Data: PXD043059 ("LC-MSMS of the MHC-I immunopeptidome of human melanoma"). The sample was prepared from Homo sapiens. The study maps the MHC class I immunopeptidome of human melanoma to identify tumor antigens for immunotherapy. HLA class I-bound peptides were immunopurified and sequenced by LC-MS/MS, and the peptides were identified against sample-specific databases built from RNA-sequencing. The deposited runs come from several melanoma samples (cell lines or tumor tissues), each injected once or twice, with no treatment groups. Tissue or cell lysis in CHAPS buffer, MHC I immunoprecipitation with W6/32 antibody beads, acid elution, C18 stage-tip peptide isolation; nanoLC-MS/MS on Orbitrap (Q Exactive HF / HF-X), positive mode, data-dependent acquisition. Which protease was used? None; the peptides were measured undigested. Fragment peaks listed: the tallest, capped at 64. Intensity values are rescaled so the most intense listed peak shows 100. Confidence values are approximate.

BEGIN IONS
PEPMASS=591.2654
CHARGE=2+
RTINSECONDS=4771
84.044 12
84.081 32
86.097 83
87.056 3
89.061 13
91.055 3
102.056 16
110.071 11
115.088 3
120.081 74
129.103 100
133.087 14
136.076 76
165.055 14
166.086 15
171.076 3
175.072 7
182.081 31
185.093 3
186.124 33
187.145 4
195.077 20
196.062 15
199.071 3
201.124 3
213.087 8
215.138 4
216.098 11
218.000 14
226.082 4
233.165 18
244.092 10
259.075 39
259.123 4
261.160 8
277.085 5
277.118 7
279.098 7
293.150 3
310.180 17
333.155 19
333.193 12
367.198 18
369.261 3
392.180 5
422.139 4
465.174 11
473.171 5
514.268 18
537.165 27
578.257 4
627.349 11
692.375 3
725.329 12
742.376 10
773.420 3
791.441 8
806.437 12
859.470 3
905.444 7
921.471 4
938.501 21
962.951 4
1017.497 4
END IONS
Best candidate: EM(ox)YDIFGKY, near certain
PTMs: oxidation on M2
Formula: C55H76N10O17S
Theoretical neutral mass: 1180.5111 Da
Bonds covered: 7 of 8
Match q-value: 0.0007
Observed mass: 1180.516 Da
Order not shown by the fragments: E1-M2
Assignments: 182.081 = y1; 310.180 = y2; 367.198 = y3; 514.268 = y4; 627.349 = y5; 742.376 = y6; 905.444 = y7; 277.085 = b2; 293.150 = y2-NH3; 213.087 = b2-CH4SO; 259.075 = b2-H2O; 422.139 = b3-H2O; 537.165 = b4-H2O; 102.056 = a1; 186.124 = int. GK; 233.165 = int. IF-CO; 261.160 = int. IF; 279.098 = int. YD; 333.193 = int. FGK; 392.180 = int. YDI; 84.044 = E-H2O immonium; 84.081 = K-NH3 immonium; 86.097 = L/I immonium; 120.081 = F immonium; 136.076 = Y immonium